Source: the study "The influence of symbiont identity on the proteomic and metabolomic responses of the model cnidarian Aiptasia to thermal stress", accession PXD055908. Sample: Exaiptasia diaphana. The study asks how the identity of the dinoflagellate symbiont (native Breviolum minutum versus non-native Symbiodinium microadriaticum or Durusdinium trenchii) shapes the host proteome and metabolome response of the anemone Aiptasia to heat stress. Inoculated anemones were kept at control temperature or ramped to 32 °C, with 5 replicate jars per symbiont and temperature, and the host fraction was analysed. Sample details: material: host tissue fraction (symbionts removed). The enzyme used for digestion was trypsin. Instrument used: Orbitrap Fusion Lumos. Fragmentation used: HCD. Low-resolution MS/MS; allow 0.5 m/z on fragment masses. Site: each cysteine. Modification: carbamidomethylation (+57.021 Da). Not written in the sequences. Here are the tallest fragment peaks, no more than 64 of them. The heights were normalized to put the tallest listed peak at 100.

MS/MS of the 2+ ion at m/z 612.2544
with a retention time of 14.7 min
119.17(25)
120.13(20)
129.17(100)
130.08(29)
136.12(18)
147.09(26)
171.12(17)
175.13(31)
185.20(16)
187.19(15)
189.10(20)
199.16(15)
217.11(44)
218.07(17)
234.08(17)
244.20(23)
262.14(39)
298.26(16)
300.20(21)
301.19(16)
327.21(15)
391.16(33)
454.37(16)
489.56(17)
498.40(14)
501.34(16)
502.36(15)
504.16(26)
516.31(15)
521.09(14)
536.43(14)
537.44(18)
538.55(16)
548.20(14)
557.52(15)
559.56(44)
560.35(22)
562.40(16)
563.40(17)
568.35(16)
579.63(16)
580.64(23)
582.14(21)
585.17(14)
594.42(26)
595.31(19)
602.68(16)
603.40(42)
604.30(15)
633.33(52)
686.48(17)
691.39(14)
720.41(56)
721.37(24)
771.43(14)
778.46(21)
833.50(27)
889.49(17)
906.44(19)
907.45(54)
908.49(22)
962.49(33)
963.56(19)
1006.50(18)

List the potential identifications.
{"TCEISPDNCK": 0.99}

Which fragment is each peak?
129.17 y1-18; 147.09 y1; 234.08 a2; 244.20 b2-18; 262.14 b2; 391.16 b3; 504.16 b4; 603.40 precursor-18^2; 633.33 y5; 720.41 y6; 721.37 y6 isotope; 833.50 y7; 962.49 y8; 963.56 y8 isotope

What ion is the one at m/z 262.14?
m/z 262.14 is due to b2, that is, the first 2 residues (TC), charge 1+.

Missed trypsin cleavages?
No missed cleavages.

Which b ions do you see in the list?
b2, b3 and b4.

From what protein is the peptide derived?
Deleted in malignant brain tumors 1 protein-like (A0A913WPJ0), residues 1000 to 1009.